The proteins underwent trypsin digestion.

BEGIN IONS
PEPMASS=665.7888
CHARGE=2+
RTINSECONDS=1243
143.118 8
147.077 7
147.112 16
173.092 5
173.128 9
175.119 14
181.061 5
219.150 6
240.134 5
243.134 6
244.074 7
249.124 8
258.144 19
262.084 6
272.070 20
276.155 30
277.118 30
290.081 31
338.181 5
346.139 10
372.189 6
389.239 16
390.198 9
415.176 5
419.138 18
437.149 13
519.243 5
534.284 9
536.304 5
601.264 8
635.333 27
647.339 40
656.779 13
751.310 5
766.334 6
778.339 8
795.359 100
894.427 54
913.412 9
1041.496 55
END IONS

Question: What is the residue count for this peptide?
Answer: It contains 10 residues.

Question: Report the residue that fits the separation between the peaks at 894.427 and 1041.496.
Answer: The peaks are 147.069 apart, matching phenylalanine (F) with residue mass 147.068.

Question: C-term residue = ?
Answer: It is lysine (K).

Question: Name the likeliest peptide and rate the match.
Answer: EC[+57.0215]FVC[+57.0215]TAC[+57.0215]RK
Conf.: high, 99%

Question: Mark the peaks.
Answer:
- 147.112: y1
- 173.092: int. TA
- 262.084: a2
- 272.070: b2-H2O
- 290.081: b2
- 419.138: b3-H2O
- 437.149: b3
- 534.284: y4
- 601.264: y9^2+
- 635.333: y5
- 656.779: p-H2O^2+
- 778.339: y6-NH3
- 795.359: y6
- 894.427: y7
- 1041.496: y8

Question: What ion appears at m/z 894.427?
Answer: The peak at m/z 894.427 is assigned to y7, which represents the last 7 residues (VCTACRK), charge 1+.